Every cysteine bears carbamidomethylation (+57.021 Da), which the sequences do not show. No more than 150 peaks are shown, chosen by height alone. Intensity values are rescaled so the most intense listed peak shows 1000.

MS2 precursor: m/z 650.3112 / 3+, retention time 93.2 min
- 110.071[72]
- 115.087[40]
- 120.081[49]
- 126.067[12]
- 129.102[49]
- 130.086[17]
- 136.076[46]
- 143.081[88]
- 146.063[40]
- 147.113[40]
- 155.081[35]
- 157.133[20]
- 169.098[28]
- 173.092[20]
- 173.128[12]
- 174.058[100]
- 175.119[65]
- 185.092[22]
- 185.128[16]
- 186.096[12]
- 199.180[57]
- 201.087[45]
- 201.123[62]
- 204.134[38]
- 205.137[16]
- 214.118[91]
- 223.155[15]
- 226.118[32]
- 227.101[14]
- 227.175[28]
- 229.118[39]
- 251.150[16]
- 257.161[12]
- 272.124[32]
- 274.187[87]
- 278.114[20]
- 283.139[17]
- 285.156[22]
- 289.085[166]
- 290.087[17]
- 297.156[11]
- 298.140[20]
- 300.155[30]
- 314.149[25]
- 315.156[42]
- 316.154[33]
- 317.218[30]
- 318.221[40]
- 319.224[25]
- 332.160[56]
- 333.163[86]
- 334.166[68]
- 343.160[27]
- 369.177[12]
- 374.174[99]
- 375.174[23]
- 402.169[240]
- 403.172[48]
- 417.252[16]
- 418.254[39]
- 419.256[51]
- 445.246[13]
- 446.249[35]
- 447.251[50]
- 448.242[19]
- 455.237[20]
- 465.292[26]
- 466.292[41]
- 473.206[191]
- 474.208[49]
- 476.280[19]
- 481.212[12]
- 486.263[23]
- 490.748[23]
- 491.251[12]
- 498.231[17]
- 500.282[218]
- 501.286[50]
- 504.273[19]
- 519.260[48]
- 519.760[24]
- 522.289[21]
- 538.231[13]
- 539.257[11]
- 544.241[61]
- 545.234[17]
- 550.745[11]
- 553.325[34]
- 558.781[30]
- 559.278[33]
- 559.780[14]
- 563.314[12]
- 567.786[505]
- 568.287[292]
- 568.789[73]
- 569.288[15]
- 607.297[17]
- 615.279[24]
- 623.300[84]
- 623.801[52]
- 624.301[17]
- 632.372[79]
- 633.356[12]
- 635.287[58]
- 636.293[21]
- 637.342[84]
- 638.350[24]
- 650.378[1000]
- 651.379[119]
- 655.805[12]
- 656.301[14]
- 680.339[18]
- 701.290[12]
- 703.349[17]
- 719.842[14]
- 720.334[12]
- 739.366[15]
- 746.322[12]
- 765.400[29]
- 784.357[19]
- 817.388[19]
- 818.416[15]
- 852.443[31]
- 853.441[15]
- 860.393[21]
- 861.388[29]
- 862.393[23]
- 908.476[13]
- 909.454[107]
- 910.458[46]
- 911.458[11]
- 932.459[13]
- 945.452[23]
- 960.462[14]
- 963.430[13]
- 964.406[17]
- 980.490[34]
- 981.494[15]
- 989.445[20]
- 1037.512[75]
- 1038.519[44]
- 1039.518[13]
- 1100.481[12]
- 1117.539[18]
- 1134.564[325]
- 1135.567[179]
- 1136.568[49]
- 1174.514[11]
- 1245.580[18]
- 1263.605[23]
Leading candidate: [Acetyl]-MDLAAAAEPGAGSQHPEVR 0.99
PTMs: acetylation on the N-terminus
Chemical formula: C81H129N25O29S
Error: +0.5 ppm
Share of listed intensity explained: 59%
Bonds covered: 16 of 18
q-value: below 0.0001
Stretches of unproven order: G12-S13, P16-E17
Annotation:
- 110.071: imm H
- 115.087: int(AA-CO)
- 143.081: int(AA)
- 146.063: a1
- 155.081: int(PG)
- 157.133: int(LA-CO)
- 173.092: int(AE-CO)
- 174.058: b1
- 175.119: y1
- 185.128: int(LA)
- 201.087: int(AE)
- 201.123: int(DL-CO)
- 214.118: int(AAA)
- 226.118: int(PGA)
- 227.101: int(EP)
- 229.118: int(DL)
- 257.161: y2-NH3
- 272.124: int(AAE)
- 274.187: y2
- 283.139: int(PGAG)
- 285.156: int(AAAA)
- 289.085: b2
- 290.087: b2 iso1
- 298.140: int(AEP)
- 300.155: int(DLA)
- 343.160: int(AAAE)
- 369.177: int(AAEP)
- 374.174: a3
- 375.174: a3 iso1
- 402.169: b3
- 403.172: b3 iso1
- 473.206: b4
- 474.208: b4 iso1
- 490.748: y9^2+
- 491.251: y9^2+ iso1
- 498.231: int(PGAGSQ)
- 500.282: y4
- 501.286: y4 iso1
- 519.260: y10^2+
- 519.760: y10^2+ iso1
- 544.241: b5
- 558.781: y11-H2O^2+
- 559.278: y11-NH3^2+
- 559.780: y11-NH3^2+ iso1
- 567.786: y11^2+
- 568.287: y11^2+ iso1
- 568.789: y11^2+ iso2
- 569.288: y11^2+ iso3
- 615.279: b6
- 623.300: y12-H2O^2+
- 623.801: y12-H2O^2+ iso1
- 624.301: y12-H2O^2+ iso2
- 637.342: y5
- 638.350: y5 iso1
- 703.349: y14^2+
- 765.400: y6
- 909.454: y8
- 910.458: y8 iso1
- 911.458: y8 iso2
- 980.490: y9
- 981.494: y9 iso1
- 1037.512: y10
- 1038.519: y10 iso1
- 1039.518: y10 iso2
- 1117.539: y11-NH3
- 1134.564: y11
- 1135.567: y11 iso1
- 1136.568: y11 iso2
- 1263.605: y12

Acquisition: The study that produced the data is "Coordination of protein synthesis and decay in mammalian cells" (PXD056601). Sample: Mus musculus. Enzyme used for proteolysis: trypsin. Instrument used: Orbitrap Exploris 480. Fragmentation used: HCD.